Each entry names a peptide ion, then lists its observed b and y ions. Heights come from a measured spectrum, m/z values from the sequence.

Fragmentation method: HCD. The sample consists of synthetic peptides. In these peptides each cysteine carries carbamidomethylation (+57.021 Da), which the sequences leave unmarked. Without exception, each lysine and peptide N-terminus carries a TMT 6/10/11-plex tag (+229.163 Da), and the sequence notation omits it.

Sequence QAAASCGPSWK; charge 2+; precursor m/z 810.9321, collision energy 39
#1 [358.229, 1.00] b1+
#2 [376.276, 0.74] y1+
#3 [429.266, 0.75] b2+
#4 [500.303, 0.76] b3+
#5 [562.355, 0.35] y2+
#6 [571.340, 0.47] b4+
#7 [649.387, 0.06] y3+
#8 [658.372, 0.24] b5+
#9 [746.440, 0.35] y4+
#10 [803.461, 0.41] y5+
#11 [818.403, 0.15] b6+
#12 [875.424, 0.17] b7+
#13 [963.492, 0.18] y6+
#14 [972.477, 0.01] b8+
#15 [1050.524, 0.23] y7+
#16 [1059.509, 0.09] b9+
#17 [1121.561, 0.14] y8+
#18 [1192.598, 0.10] y9+
#19 [1245.588, 0.04] b10+
#20 [1263.635, 0.15] y10+

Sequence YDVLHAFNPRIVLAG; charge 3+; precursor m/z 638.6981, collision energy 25
#1 [147.076, 0.19] y2+
#2 [260.160, 0.06] y3+
#3 [429.240, 1.00] b5++
#4 [464.758, 0.72] b6++
#5 [508.260, 0.15] b2+
#6 [538.292, 0.24] b7++
#7 [595.314, 0.40] b8++
#8 [597.841, 0.31] y11++
#9 [607.329, 0.07] b3+
#10 [703.917, 0.19] y13++
#11 [720.413, 0.54] b4+
#12 [725.467, 0.25] y7+
#13 [827.967, 0.25] b12++
#14 [839.510, 0.18] y8+
#15 [884.509, 0.51] b13++
#16 [986.578, 0.37] y9+
#17 [1057.615, 0.39] y10+

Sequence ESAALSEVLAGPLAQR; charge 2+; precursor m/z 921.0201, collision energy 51
#1 [175.119, 0.57] y1+
#2 [303.178, 0.06] y2+
#3 [359.213, 0.79] b1+
#4 [374.215, 0.09] y3+
#5 [446.245, 0.84] b2+
#6 [517.282, 0.87] b3+
#7 [584.352, 0.05] y5+
#8 [588.319, 1.00] b4+
#9 [641.373, 0.06] y6+
#10 [701.403, 0.42] b5+
#11 [712.410, 0.04] y7+
#12 [788.435, 0.26] b6+
#13 [825.494, 0.02] y8+
#14 [917.478, 0.30] b7+
#15 [924.562, 0.03] y9+
#16 [1016.546, 0.06] b8+
#17 [1140.637, 0.01] y11+

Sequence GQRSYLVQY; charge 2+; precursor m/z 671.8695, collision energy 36
#1 [182.081, 0.23] y1+
#2 [287.192, 0.05] b1+
#3 [310.140, 0.12] y2+
#4 [329.695, 0.11] b4++
#5 [409.208, 0.02] y3+
#6 [411.227, 0.35] b5++
#7 [415.250, 0.03] b2+
#8 [467.769, 1.00] b6++
#9 [517.303, 0.83] b7++
#10 [571.351, 0.07] b3+
#11 [581.333, 0.99] b8++
#12 [658.383, 0.05] b4+
#13 [821.447, 0.23] b5+
#14 [928.489, 0.04] y7+
#15 [934.531, 0.64] b6+
#16 [1033.599, 0.65] b7+
#17 [1056.547, 0.04] y8+
#18 [1161.658, 0.08] b8+

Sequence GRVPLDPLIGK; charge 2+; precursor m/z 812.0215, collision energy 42
#1 [287.192, 0.05] b1+
#2 [376.276, 0.16] y1+
#3 [433.297, 0.37] y2+
#4 [434.266, 0.10] b6++
#5 [443.293, 0.35] b2+
#6 [482.793, 0.02] b7++
#7 [539.335, 0.01] b8++
#8 [542.361, 0.07] b3+
#9 [546.381, 0.17] y3+
#10 [639.414, 0.02] b4+
#11 [659.465, 0.04] y4+
#12 [752.498, 0.07] b5+
#13 [756.518, 0.47] y5+
#14 [867.525, 1.00] b6+
#15 [871.545, 0.01] y6+
#16 [1081.682, 0.03] y8+

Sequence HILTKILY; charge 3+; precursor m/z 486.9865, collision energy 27
#1 [182.081, 0.15] y1+
#2 [240.660, 0.06] b2++
#3 [295.165, 0.19] y2+
#4 [297.202, 0.15] b3++
#5 [347.726, 0.06] b4++
#6 [367.229, 0.27] b1+
#7 [383.257, 0.04] y4++
#8 [480.313, 0.40] b2+
#9 [526.355, 0.87] b5++
#10 [582.897, 1.00] b6++
#11 [593.397, 0.02] b3+
#12 [639.439, 0.31] b7++
#13 [765.507, 0.04] y4+
#14 [866.555, 0.10] y5+

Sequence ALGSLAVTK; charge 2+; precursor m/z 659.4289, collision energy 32
#1 [301.207, 1.00] b1+
#2 [376.276, 0.52] y1+
#3 [414.291, 0.82] b2+
#4 [471.313, 0.34] b3+
#5 [477.323, 0.85] y2+
#6 [558.345, 0.53] b4+
#7 [576.392, 0.53] y3+
#8 [647.429, 0.81] y4+
#9 [671.429, 0.60] b5+
#10 [742.466, 0.65] b6+
#11 [760.513, 0.25] y5+
#12 [841.534, 0.46] b7+
#13 [847.545, 0.24] y6+
#14 [904.567, 0.63] y7+
#15 [942.582, 0.17] b8+
#16 [1017.651, 0.46] y8+

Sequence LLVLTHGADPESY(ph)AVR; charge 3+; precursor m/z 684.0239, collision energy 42
#1 [175.119, 0.34] y1+
#2 [274.187, 0.05] y2+
#3 [343.254, 0.37] b1+
#4 [345.224, 0.05] y3+
#5 [451.194, 0.05] y7++
#6 [453.802, 0.11] b6++
#7 [456.338, 0.77] b2+
#8 [482.313, 0.18] b7++
#9 [517.832, 0.03] b8++
#10 [555.407, 1.00] b3+
#11 [575.345, 0.19] b9++
#12 [588.254, 0.04] y4+
#13 [641.267, 0.03] y11++
#14 [668.491, 0.62] b4+
#15 [675.286, 0.24] y5+
#16 [688.393, 0.02] b11++
#17 [769.539, 0.40] b5+
#18 [804.329, 0.04] y6+
#19 [901.382, 0.95] y7+
#20 [1016.408, 0.04] y8+
#21 [1087.446, 0.04] y9+
#22 [1144.467, 0.11] y10+
#23 [1149.683, 0.02] b9+
#24 [1281.526, 0.01] y11+
#25 [1382.574, 0.01] y12+

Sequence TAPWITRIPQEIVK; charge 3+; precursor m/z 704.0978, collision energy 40
#1 [331.218, 0.77] b1+
#2 [376.276, 0.85] y1+
#3 [402.255, 0.87] b2+
#4 [471.795, 0.08] y6++
#5 [475.344, 0.50] y2+
#6 [499.308, 0.06] b3+
#7 [528.314, 0.48] b7++
#8 [584.856, 0.04] b8++
#9 [588.428, 0.35] y3+
#10 [606.387, 0.06] y8++
#11 [633.382, 0.02] b9++
#12 [656.911, 0.08] y9++
#13 [685.387, 0.69] b4+
#14 [697.411, 0.10] b10++
#15 [713.453, 0.10] y10++
#16 [717.471, 0.27] y4+
#17 [761.933, 0.33] b11++
#18 [798.471, 0.37] b5+
#19 [806.493, 0.10] y11++
#20 [818.475, 0.17] b12++
#21 [845.529, 0.13] y5+
#22 [855.019, 0.71] y12++
#23 [868.009, 0.10] b13++
#24 [890.538, 0.31] y13++
#25 [899.519, 0.13] b6+
#26 [942.582, 1.00] y6+
#27 [1055.666, 0.21] y7+
#28 [1168.704, 0.02] b8+
#29 [1312.815, 0.02] y9+
#30 [1522.858, 0.04] b11+
#31 [1709.031, 0.02] y12+
#32 [1780.068, 0.04] y13+